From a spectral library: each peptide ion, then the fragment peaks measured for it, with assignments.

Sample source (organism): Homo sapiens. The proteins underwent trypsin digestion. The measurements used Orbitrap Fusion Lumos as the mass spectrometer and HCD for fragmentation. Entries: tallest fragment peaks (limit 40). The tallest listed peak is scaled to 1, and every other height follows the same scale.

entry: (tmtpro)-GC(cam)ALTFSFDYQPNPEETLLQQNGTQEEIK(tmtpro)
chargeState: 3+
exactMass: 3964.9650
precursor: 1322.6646
138.05 (0.146); 178.24 (0.620); 227.10 (0.189) PE internal; 356.14 (0.206) PEE internal; 439.18 (0.183); 451.32 (1.000) y(1);
525.69 (0.128); 538.65 (0.128); 548.37 (0.148); 564.40 (0.406) y(2); 567.24 (0.144) PNPEE internal; 593.30 (0.152) b(3);
638.24 (0.169); 675.44 (0.171) y(3)-H2O; 693.45 (0.200) y(3); 706.39 (0.401) b(4); 790.46 (0.375); 807.43 (0.443) b(5);
822.49 (0.285) y(4); 834.76 (0.118); 865.85 (0.117); 950.55 (0.188) y(5); 954.50 (0.519) b(6); 1041.54 (0.339) b(7);
1108.62 (0.442) y(7); 1170.59 (0.199) b(8)-H2O; 1222.66 (0.444) y(8); 1303.63 (0.431) b(9); 1333.69 (0.212) y(9)-NH3; 1350.72 (0.220) y(9);
1461.75 (0.123) y(10)-NH3; 1466.69 (0.253) b(10); 1478.78 (0.181) y(10); 1483.72 (0.258); 1566.75 (0.162) a(11); 1591.85 (0.169) y(11);
1594.75 (0.699) b(11); 1777.36 (0.137); 1842.05 (0.123); 1849.47 (0.123)
END
Certainty: 0.99

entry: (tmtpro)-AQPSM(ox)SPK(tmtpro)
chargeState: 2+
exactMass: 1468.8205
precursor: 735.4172
230.17 (0.112); 233.18 (0.038); 305.21 (0.083) cleaved tag; 348.26 (0.065) a(1); 376.25 (0.305) b(1); 451.32 (0.047) y(1);
476.31 (0.091) a(2); 503.34 (0.033); 504.31 (0.449) b(2); 548.37 (0.403) y(2); 618.39 (0.028); 635.40 (0.113) y(3);
660.40 (0.043) a(4); 688.39 (0.064) b(4); 692.42 (0.045); 703.42 (1.000) p-CH4SO++; 718.44 (0.054) y(4)-CH4SO; 727.90 (0.036);
771.43 (0.048) b(5)-CH4SO; 805.47 (0.028) y(5)-CH4SO; 835.43 (0.034) b(5); 858.46 (0.065) b(6)-CH4SO; 902.52 (0.369) y(6)-CH4SO; 922.46 (0.051) b(6);
966.52 (0.218) y(6); 1012.57 (0.032); 1013.56 (0.056); 1077.55 (0.027) y(7)-NH3; 1101.62 (0.035); 1176.66 (0.047);
1233.69 (0.030); 1244.69 (0.132); 1248.70 (0.091); 1249.70 (0.173); 1250.71 (0.264); 1308.69 (0.064);
1309.69 (0.069); 1312.70 (0.058); 1313.70 (0.073); 1314.70 (0.137)
END
Certainty: 0.99

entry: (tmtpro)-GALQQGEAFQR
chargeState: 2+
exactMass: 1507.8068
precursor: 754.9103
150.30 (0.034); 175.12 (0.151) y(1); 178.24 (0.067); 230.17 (0.093); 233.18 (0.051); 286.15 (0.058) y(2)-NH3;
303.18 (0.035) y(2); 305.21 (0.047) cleaved tag; 362.24 (0.066) b(1); 430.25 (0.052); 433.27 (0.130) b(2); 451.32 (0.044);
504.31 (0.087); 521.28 (0.232) y(4); 546.36 (0.120) b(3); 674.41 (0.127) b(4); 707.35 (0.101) y(6); 732.90 (0.057);
745.91 (0.092) p-H2O++; 746.40 (0.086) p-NH3++; 802.47 (0.088) b(5); 835.41 (0.073) y(7); 963.46 (0.085) y(8); 988.54 (0.138) b(7);
1059.57 (0.083) b(8); 1076.55 (0.107) y(9); 1147.58 (0.049) y(10); 1204.61 (0.071); 1206.64 (0.071) b(9); 1276.64 (0.096);
1279.65 (0.154); 1330.65 (0.141); 1334.67 (0.139); 1335.66 (0.139); 1347.68 (0.958); 1348.55 (0.037);
1351.69 (0.538); 1352.69 (1.000); 1376.67 (0.059); 1380.68 (0.056)
END
Certainty: 0.99